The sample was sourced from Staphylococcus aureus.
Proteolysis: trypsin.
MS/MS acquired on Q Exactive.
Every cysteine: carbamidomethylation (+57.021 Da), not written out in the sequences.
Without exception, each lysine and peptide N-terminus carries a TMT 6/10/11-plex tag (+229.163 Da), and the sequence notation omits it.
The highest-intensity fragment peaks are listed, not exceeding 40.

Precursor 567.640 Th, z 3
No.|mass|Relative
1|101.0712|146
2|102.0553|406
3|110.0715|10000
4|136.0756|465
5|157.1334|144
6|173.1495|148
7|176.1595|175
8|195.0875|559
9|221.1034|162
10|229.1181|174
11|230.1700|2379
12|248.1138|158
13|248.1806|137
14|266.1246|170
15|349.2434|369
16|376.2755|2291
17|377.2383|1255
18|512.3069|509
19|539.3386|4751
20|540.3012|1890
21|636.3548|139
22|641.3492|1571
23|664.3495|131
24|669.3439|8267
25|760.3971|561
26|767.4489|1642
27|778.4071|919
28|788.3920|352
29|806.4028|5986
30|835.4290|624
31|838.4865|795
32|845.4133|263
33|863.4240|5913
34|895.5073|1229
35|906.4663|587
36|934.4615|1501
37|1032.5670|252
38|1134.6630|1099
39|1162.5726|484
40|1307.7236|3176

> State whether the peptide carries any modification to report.
Nope.

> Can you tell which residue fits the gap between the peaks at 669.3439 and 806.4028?
Gap of 137.0589 observed, consistent with residue mass 137.0589 for histidine (H).

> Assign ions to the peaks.
102.06 -> immonium E; 110.07 -> immonium H; 136.08 -> immonium Y; 195.09 -> internal HG; 229.12 -> internal LD; 230.17 -> whole tag; 266.12 -> internal HGA; 349.24 -> a1; 376.28 -> y1; 377.24 -> b1; 512.31 -> a2; 539.34 -> y2; 540.30 -> b2; 636.35 -> y3-H2O; 641.35 -> a3; 669.34 -> b3; 767.45 -> y4; 778.41 -> a4; 788.39 -> b4-H2O; 806.40 -> b4; 835.43 -> a5; 838.49 -> y5; 845.41 -> b5-H2O; 863.42 -> b5; 895.51 -> y6; 906.47 -> a6; 934.46 -> b6; 1032.57 -> y7; 1162.57 -> b8

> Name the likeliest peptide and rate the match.
FYEHGALDYK
Reliability: firm, 99%

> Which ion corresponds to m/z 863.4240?
What appears at m/z 863.4240 is b5, namely the first 5 residues (FYEHG), charge 1+.

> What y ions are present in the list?
y1, y2, y4, y5, y6 and y7.